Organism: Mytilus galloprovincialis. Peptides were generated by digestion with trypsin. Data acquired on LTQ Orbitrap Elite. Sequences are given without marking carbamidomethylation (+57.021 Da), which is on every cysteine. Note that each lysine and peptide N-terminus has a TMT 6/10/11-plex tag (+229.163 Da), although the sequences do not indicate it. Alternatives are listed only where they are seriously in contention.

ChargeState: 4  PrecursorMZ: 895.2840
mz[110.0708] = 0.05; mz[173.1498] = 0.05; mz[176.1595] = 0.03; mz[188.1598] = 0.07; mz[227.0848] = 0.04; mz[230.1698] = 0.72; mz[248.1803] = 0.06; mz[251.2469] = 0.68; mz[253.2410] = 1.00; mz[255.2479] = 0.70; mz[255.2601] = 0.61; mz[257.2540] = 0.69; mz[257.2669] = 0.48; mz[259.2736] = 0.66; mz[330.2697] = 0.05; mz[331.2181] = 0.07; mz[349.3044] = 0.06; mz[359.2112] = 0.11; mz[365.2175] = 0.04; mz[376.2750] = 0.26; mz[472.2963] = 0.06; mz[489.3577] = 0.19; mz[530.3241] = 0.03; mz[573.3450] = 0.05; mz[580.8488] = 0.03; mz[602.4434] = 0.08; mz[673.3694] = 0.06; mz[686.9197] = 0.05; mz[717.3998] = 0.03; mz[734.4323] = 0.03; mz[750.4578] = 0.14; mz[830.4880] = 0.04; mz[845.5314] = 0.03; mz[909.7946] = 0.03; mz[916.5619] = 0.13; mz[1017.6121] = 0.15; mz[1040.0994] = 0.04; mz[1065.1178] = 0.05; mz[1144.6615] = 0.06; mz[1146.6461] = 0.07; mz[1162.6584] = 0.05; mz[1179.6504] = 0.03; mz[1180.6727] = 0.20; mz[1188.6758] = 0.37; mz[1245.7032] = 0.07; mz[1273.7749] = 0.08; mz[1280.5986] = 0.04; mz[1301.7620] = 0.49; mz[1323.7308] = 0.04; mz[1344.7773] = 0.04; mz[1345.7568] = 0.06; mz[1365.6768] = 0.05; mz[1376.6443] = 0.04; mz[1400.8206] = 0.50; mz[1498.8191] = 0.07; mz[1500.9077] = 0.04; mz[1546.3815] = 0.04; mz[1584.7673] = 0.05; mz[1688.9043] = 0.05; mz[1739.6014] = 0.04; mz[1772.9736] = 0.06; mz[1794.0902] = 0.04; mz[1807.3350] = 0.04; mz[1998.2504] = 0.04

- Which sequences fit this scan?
  1) ELTKEELVVIEADKIYTANEILK, near certain

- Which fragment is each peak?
  376.2750	y1
489.3577	y2
602.4434	y3
845.5314	y5
916.5619	y6
1017.6121	y7
1180.6727	y8
1040.0994	y14^2+
359.2112	b1
472.2963	b2
573.3450	b3
530.3241	b5^2+
1188.6758	b6
1301.7620	b7
1400.8206	b8
750.4578	b9^2+
1162.6584	y8-H2O
331.2181	a1
1273.7749	a7
673.3694	int(EADK)
717.3998	int(TKEE)
230.1698	intact tag

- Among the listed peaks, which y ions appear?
  y1, y2, y3, y5, y6, y7, y8 and y14.